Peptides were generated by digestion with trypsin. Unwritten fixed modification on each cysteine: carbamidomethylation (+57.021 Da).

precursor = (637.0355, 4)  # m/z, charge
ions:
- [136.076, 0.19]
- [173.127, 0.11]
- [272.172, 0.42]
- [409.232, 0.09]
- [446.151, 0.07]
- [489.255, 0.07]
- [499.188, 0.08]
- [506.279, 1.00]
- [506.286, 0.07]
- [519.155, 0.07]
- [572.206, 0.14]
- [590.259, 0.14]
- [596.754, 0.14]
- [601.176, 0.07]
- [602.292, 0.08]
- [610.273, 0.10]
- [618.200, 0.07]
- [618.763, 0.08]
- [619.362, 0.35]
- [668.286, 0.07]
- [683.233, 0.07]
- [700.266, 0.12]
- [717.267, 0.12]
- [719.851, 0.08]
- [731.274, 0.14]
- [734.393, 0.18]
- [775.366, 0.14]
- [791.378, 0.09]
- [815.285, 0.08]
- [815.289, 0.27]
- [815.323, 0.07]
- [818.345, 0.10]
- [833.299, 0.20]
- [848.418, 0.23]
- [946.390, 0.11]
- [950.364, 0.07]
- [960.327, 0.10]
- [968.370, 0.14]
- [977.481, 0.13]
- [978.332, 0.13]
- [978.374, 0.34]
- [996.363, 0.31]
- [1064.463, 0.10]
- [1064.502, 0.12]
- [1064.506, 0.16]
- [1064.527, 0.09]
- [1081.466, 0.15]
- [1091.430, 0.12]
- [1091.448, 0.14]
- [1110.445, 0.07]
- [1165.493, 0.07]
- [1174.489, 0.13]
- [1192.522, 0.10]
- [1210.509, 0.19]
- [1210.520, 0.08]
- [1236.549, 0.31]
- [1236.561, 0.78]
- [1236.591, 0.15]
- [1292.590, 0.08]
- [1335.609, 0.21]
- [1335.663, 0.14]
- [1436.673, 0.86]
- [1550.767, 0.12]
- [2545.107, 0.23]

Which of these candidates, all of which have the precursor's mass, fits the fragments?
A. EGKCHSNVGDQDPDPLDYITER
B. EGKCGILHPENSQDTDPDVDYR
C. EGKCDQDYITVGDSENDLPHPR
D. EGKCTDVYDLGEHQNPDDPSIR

Answer: C, EGKCDQDYITVGDSENDLPHPR. Ion types: b and y; matched: 0 for A, 0 for B, 13 for C and 0 for D.

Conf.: very strong
Peak assignments:
136.076,Imm-Y
272.172,y2+
409.232,y3+
446.151,DSEN internal
489.255,y4-NH3+
506.286,y4+
572.206,b5-H2O+
596.754,b10-H2O++
610.273,y11-NH3++
619.362,y5+
700.266,b6-H2O+
734.393,y6+
815.289,b7-H2O+
833.299,b7+
848.418,y15-NH3++
968.370,a8+
977.481,y8+
978.374,b8-H2O+
996.363,b8+
1064.506,y9+
1091.448,b9-H2O+
1210.509,b10+
1236.561,y11+
1335.609,y12+
1436.673,y13+
2545.107,p+